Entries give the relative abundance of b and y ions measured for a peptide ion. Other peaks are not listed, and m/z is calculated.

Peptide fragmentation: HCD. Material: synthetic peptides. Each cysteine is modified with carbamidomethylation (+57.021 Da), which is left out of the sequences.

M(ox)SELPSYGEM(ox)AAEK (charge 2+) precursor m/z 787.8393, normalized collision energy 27
147.113; 2 y1
235.075; 57 b2
276.155; 2 y2
347.193; 2 y3
364.117; 82 b3
418.230; 2 y4
477.201; 32 b4
549.742; 14 y10^2
565.265; 3 y5
606.284; 4 y11^2
751.329; 10 y7
824.349; 2 b7
914.392; 5 y8
1001.424; 6 y9
1098.477; 100 y10
1211.561; 11 y11
1340.604; 3 y12
1427.636; 1 y13

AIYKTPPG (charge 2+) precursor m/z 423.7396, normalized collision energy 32
173.092; 24 y2
185.128; 10 b2
270.145; 100 y3
371.193; 14 y4
476.287; 1 b4
499.287; 4 y5
577.334; 4 b5
662.351; 11 y6
674.387; 2 b6

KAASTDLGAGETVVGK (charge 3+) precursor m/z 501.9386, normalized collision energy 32
147.113; 6 y1
200.139; 2 b2
204.134; 28 y2
271.176; 5 b3
287.645; 1 b6^2
303.203; 34 y3
344.187; 3 b7^2
358.208; 2 b4
372.698; 7 b8^2
380.714; 2 y8^2
402.271; 11 y4
408.217; 2 b9^2
459.256; 4 b5
503.319; 27 y5
574.283; 100 b6
632.361; 13 y6
687.367; 12 b7
689.383; 76 y7
744.389; 46 b8
760.420; 17 y8
815.426; 7 b9
817.441; 34 y9
872.447; 5 b10
930.525; 2 y10
1001.490; 2 b11
1102.537; 1 b12

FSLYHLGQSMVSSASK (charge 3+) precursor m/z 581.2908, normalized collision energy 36
147.113; 35 y1
234.145; 57 y2
235.108; 27 b2
305.182; 25 y3
324.661; 4 b5^2
392.214; 33 y4
479.246; 100 y5
578.314; 72 y6
616.309; 39 y12^2
648.314; 16 b5
697.840; 10 y13^2
709.355; 28 y7
754.382; 4 y14^2
761.398; 11 b6
796.387; 37 y8
797.898; 11 y15^2
818.420; 4 b7
924.445; 4 y9
946.478; 8 b8
981.467; 72 y10
1033.510; 14 b9
1094.551; 48 y11
1231.610; 10 y12

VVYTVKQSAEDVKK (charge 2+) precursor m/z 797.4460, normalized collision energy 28
147.113; 18 y1
199.144; 35 b2
275.208; 38 y2
362.207; 13 b3
374.276; 31 y3
463.255; 24 b4
489.303; 11 y4
516.788; 7 y9^2
562.324; 9 b5
616.846; 29 y11^2
618.346; 7 y5
689.383; 14 y6
698.378; 100 y12^2
747.912; 24 y13^2
776.415; 25 y7
818.477; 10 b7
904.473; 36 y8
905.509; 10 b8
1032.568; 56 y9
1131.637; 23 y10
1220.616; 26 b11
1232.684; 19 y11
1319.684; 14 b12
1395.748; 16 y12
1447.779; 5 b13

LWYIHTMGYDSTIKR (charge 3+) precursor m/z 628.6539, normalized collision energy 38
175.119; 100 y1
259.176; 6 y4^2
300.171; 71 b2
302.692; 11 y5^2
303.214; 14 y2
416.298; 20 y3
463.234; 14 b3
517.346; 19 y4
583.279; 6 b9^2
604.378; 86 y5
654.822; 46 y11^2
719.405; 35 y6
792.896; 8 y13^2
855.421; 6 b14^2
882.468; 24 y7
885.935; 6 y14^2
939.489; 73 y8
1070.530; 77 y9
1171.578; 80 y10
1308.636; 25 y11

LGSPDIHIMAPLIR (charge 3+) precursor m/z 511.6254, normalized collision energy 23
171.113; 20 b2
249.674; 4 y4^2
258.145; 14 b3
360.687; 2 b7^2
417.229; 1 b8^2
470.225; 4 b5
475.784; 5 y8^2
498.340; 9 y4
518.268; 1 b10^2
532.326; 18 y9^2
569.377; 7 y5
589.839; 6 y10^2
638.366; 69 y11^2
681.882; 53 y12^2
700.417; 13 y6
710.392; 100 y13^2
720.367; 3 b7
813.502; 6 y7
950.560; 3 y8

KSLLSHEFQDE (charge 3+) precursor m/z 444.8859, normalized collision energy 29
148.060; 100 y1
216.134; 13 b2
263.087; 47 y2
329.218; 21 b3
333.700; 12 b6^2
398.222; 80 b7^2
442.302; 12 b4
471.756; 47 b8^2
535.785; 39 b9^2
593.299; 43 b10^2
666.393; 17 b6
795.436; 48 b7
942.504; 33 b8